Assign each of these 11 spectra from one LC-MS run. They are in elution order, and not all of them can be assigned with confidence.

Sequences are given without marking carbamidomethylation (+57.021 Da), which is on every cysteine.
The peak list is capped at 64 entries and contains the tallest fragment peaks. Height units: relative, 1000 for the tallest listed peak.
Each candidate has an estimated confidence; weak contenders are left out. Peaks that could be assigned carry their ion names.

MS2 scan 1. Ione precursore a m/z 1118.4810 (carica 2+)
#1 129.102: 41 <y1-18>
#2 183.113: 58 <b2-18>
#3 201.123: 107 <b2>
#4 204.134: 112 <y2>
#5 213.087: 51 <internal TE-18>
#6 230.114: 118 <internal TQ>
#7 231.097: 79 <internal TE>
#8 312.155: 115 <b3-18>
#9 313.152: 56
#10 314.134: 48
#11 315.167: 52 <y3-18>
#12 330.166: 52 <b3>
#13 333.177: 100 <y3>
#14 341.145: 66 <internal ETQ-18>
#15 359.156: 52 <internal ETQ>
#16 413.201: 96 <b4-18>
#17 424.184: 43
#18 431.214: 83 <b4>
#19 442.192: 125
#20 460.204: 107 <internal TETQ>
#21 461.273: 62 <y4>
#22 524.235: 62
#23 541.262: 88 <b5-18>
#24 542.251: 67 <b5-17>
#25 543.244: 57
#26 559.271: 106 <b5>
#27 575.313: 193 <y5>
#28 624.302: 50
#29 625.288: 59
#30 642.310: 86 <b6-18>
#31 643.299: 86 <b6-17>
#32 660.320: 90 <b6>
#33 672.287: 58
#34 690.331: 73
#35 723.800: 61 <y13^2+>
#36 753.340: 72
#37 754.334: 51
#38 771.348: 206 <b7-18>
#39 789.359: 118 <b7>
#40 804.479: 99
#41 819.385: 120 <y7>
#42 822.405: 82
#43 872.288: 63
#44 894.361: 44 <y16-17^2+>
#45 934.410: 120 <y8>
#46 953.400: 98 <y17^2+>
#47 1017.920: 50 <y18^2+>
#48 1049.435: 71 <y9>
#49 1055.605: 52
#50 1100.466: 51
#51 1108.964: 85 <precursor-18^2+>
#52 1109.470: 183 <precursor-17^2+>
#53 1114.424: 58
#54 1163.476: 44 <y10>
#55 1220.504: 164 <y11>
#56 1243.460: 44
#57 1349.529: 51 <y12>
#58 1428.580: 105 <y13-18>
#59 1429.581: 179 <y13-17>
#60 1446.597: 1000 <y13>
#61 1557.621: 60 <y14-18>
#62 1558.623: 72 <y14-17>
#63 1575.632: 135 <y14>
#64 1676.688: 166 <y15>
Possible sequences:
1. VTETQTEPEGNDDEDNKEGK with an M+1 precursor (confident)

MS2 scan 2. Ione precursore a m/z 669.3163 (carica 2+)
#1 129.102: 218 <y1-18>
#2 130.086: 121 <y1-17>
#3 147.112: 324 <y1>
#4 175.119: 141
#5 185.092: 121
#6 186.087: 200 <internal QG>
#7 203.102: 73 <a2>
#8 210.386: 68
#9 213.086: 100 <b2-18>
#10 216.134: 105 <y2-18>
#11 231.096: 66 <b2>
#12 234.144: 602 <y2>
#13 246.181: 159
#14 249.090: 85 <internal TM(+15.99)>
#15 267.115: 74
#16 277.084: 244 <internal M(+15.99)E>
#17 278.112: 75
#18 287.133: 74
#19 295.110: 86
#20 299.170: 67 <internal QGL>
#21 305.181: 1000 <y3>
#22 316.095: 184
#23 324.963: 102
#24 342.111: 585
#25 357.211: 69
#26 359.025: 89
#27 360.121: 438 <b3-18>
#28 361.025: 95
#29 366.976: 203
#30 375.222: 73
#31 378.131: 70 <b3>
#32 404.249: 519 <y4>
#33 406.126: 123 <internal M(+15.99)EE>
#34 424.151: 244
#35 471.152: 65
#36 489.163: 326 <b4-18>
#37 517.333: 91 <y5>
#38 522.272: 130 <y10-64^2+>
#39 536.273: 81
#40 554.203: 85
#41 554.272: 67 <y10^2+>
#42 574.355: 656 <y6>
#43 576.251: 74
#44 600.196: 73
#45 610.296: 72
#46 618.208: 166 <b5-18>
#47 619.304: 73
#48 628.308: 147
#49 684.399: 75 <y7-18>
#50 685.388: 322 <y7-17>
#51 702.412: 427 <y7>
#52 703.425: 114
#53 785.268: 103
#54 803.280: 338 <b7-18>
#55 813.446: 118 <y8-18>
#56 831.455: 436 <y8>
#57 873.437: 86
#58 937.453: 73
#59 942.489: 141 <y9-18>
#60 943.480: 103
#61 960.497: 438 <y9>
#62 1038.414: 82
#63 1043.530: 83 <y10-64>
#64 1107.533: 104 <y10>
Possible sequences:
1. ETM(+15.99)EEQGLVASK (confident)

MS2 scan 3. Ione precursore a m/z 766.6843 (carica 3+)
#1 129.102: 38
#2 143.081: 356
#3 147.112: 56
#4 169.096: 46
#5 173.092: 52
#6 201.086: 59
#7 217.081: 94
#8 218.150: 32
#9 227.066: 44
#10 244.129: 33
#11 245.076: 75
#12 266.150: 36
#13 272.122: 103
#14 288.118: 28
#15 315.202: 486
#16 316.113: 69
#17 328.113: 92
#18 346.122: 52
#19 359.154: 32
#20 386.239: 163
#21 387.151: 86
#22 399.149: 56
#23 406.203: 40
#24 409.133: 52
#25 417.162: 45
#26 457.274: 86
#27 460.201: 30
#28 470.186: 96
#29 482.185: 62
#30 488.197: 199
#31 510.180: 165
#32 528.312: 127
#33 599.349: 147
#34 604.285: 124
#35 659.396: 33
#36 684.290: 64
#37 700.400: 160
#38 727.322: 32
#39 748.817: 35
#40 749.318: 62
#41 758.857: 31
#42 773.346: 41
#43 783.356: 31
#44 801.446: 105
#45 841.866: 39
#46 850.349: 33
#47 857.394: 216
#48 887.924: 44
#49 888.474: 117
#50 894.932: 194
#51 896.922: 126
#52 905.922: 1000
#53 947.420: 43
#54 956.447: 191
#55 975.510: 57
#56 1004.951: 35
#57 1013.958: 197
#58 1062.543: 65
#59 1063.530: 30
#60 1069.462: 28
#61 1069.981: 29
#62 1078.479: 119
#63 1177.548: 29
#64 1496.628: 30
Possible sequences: not identified

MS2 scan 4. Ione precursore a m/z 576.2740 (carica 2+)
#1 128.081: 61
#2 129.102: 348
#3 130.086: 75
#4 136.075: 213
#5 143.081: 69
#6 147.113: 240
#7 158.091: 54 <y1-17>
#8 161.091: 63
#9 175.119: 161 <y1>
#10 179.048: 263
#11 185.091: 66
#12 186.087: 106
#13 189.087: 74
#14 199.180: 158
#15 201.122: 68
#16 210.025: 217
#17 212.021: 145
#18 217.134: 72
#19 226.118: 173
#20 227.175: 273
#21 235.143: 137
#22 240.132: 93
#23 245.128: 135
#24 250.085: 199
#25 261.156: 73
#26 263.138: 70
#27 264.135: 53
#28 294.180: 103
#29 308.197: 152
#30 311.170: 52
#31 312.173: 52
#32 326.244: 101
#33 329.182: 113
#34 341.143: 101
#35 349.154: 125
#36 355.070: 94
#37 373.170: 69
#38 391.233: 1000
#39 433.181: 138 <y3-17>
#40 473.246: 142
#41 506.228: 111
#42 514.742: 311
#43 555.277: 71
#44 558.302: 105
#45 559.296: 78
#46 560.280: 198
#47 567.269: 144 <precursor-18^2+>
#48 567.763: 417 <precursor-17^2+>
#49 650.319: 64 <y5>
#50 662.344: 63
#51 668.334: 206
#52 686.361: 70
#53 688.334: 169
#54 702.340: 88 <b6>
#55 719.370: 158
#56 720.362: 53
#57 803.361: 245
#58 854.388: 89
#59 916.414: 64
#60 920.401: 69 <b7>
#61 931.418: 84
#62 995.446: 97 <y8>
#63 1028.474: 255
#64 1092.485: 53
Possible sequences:
1. RESESLW(+31.99)GR (possible)

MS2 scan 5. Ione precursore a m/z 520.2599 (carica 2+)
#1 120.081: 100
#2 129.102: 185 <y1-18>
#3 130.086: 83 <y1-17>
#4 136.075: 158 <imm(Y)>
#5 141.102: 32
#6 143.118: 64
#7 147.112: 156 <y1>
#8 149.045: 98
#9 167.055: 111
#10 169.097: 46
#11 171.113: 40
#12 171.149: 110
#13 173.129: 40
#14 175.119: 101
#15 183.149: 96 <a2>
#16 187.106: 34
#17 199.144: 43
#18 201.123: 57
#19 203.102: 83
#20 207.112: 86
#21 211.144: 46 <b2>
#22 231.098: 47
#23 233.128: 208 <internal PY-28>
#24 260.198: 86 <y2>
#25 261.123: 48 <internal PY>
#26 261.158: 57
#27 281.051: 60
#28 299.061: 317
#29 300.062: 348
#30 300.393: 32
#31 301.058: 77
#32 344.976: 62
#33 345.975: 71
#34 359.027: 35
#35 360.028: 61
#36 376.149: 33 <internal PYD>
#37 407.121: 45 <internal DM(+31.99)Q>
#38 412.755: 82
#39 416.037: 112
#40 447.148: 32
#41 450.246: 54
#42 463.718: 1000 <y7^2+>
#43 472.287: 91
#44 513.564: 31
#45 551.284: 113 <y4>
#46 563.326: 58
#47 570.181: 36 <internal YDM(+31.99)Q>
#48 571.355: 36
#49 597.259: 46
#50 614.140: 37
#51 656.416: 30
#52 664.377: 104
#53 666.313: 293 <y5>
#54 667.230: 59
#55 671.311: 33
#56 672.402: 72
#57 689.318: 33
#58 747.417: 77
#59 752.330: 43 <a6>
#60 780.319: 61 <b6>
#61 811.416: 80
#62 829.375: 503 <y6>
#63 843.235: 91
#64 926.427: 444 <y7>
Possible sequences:
1. IPYDM(+31.99)QLK (probable)

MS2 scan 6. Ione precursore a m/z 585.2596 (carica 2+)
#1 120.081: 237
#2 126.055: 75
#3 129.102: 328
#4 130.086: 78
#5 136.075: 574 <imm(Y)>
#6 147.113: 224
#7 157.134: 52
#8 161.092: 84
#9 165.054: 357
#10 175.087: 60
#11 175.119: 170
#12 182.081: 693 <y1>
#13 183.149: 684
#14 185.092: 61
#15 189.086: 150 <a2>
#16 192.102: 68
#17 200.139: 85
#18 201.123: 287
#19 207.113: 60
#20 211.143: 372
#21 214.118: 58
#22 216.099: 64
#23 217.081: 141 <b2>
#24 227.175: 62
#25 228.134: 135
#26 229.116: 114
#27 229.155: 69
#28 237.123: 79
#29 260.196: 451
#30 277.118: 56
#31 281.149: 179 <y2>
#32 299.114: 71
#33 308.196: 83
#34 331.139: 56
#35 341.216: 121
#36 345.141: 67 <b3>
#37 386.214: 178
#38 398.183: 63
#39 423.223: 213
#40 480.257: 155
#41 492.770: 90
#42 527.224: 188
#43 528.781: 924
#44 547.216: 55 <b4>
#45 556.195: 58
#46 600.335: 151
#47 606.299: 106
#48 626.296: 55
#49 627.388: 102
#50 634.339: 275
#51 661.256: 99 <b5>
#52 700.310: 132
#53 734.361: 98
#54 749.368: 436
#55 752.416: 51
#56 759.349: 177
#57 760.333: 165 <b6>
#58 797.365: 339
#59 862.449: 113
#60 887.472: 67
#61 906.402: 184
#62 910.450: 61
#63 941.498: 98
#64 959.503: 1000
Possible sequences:
1. SEQW(+15.99)NVEVY (likely)

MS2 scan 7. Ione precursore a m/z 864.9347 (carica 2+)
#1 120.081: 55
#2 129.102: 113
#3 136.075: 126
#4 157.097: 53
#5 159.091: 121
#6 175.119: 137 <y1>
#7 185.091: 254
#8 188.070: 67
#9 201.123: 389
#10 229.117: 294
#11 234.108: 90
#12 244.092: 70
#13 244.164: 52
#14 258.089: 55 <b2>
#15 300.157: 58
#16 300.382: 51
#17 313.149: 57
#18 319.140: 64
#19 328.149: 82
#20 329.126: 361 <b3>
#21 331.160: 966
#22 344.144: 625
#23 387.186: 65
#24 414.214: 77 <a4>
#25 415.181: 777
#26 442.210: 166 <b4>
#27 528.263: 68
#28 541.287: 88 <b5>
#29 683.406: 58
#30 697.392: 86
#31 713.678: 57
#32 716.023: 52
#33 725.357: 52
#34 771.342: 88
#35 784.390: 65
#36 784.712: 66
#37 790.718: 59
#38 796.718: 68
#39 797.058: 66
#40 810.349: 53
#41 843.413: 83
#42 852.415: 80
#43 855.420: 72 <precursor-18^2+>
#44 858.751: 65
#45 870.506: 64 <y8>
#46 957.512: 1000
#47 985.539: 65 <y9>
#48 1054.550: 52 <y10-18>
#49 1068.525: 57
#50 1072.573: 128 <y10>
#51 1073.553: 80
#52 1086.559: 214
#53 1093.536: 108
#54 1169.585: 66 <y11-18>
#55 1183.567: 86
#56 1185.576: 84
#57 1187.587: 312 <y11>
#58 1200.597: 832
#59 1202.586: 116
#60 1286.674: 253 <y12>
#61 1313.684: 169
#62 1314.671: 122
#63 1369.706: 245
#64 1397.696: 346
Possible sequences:
1. CPALVDSDVNLQVAAR with an M+1 precursor (probable)

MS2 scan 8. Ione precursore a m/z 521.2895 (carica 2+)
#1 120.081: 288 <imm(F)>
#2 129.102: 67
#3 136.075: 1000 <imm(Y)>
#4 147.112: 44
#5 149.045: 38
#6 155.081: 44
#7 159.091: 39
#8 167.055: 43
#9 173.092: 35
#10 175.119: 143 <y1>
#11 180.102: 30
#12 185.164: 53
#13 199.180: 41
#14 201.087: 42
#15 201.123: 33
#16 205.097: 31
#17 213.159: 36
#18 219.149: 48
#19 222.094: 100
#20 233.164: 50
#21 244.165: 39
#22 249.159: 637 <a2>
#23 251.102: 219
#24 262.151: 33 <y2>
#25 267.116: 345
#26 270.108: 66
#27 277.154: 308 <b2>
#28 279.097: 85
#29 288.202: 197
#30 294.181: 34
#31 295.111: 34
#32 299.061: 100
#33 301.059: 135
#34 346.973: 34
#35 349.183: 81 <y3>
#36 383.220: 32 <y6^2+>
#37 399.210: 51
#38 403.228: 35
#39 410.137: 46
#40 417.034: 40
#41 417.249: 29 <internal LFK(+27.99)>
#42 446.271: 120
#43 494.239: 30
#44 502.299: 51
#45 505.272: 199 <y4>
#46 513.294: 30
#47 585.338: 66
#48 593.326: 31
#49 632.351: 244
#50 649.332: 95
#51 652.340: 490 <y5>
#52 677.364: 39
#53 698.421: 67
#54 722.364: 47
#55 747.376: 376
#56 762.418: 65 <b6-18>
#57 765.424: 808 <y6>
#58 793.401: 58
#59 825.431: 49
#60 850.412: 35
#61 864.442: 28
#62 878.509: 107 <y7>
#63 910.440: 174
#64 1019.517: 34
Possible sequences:
1. YLLFK(+27.99)SSR (probable)
2. YLLFKS(+27.99)SR (unlikely)

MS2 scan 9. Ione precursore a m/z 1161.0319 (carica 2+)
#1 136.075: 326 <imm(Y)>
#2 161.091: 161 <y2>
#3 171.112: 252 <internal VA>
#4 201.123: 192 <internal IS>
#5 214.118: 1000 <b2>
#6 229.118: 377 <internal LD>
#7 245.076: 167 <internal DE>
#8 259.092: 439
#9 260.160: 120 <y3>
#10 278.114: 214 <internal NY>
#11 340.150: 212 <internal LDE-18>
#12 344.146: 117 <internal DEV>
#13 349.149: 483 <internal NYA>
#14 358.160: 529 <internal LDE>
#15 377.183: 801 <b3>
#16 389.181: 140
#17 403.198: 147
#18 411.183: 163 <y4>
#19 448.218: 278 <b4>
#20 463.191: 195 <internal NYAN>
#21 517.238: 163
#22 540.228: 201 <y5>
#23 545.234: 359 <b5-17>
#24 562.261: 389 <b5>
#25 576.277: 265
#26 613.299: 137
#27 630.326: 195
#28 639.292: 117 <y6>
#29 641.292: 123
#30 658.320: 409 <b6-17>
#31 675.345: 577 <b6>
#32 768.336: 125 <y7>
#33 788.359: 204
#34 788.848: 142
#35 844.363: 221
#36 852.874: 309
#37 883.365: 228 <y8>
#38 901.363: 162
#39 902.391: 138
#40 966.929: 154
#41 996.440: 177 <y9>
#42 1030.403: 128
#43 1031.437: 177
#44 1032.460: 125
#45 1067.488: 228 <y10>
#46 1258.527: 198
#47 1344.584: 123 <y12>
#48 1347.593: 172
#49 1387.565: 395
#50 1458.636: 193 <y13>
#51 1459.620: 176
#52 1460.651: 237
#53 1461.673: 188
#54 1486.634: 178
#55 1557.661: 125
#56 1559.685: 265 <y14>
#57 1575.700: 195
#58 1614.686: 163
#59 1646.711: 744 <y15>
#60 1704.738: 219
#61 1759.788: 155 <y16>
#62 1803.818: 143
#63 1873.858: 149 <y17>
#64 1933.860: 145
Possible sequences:
1. VNYANISTNNYALDEVEEVAA with a sodium ion in place of a proton (+21.982 Da) (unlocalised) (probable)

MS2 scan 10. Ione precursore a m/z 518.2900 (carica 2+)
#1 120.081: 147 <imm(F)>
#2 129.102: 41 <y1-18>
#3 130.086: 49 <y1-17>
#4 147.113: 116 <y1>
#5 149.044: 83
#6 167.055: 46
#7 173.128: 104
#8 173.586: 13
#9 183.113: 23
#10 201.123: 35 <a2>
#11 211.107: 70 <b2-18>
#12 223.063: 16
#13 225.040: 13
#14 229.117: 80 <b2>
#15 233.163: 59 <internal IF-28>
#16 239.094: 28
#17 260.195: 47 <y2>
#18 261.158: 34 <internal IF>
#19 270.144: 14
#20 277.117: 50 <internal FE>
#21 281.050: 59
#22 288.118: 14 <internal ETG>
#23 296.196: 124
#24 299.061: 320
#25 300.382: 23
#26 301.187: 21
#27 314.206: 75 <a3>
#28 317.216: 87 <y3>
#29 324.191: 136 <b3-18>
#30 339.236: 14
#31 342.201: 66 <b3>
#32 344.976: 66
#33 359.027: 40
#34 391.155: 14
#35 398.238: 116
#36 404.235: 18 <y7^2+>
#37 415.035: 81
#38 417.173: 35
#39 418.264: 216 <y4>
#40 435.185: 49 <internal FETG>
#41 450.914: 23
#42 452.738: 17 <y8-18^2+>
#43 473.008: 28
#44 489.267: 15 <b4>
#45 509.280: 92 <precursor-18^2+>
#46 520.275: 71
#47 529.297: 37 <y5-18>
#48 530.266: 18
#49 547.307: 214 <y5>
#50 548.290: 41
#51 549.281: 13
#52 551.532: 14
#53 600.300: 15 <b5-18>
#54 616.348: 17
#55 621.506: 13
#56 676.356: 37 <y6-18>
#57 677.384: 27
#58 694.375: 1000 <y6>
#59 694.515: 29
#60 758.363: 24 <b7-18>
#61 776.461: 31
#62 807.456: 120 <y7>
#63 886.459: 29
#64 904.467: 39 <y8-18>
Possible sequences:
1. LS(+27.99)IFETGIK (possible)
2. (+27.99)-LSIFETGIK (possible)

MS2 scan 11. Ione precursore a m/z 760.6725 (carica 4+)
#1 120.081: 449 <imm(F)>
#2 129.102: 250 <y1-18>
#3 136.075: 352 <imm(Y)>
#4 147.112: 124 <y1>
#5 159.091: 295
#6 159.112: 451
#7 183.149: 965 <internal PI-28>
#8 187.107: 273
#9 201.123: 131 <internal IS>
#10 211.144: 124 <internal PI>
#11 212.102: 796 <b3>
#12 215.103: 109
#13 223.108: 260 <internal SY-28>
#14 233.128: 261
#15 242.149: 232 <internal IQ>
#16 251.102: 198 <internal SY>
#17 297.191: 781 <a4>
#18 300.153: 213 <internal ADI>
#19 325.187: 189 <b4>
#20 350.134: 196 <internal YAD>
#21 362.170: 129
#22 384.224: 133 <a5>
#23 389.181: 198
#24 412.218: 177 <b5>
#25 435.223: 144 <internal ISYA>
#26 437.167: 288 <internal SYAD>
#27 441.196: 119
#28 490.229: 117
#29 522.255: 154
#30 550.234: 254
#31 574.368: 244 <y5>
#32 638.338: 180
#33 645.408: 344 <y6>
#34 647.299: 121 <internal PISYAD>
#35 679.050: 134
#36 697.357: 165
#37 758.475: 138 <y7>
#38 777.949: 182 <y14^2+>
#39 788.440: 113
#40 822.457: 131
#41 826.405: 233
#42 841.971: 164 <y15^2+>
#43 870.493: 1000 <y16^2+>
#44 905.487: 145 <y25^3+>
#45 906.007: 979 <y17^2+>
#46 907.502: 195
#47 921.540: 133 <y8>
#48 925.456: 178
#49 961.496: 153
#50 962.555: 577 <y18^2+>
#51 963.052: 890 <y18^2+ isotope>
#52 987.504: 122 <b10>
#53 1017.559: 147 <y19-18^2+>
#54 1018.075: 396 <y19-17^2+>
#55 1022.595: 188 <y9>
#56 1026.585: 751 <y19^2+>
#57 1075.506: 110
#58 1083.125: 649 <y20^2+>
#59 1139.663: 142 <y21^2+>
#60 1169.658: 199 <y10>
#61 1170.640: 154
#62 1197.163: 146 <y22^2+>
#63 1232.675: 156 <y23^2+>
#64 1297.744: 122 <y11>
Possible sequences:
1. GGPISYADIIQLAGQSAVKFTYLASAIRK with an M+1 precursor (confident)

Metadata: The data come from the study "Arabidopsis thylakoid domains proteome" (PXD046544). The specimen is from Arabidopsis thaliana. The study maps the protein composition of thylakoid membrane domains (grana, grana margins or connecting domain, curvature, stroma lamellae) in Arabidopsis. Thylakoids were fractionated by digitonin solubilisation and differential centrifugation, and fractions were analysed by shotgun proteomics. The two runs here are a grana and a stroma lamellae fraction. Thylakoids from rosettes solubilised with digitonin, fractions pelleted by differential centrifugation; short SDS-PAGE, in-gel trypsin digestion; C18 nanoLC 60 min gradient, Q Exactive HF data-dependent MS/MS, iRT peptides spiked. Sample details: strain: Col-0; genotype: wild type; material: thylakoid stroma lamellae fraction. Proteins were cut into peptides with trypsin. Spectra were acquired by HCD fragmentation.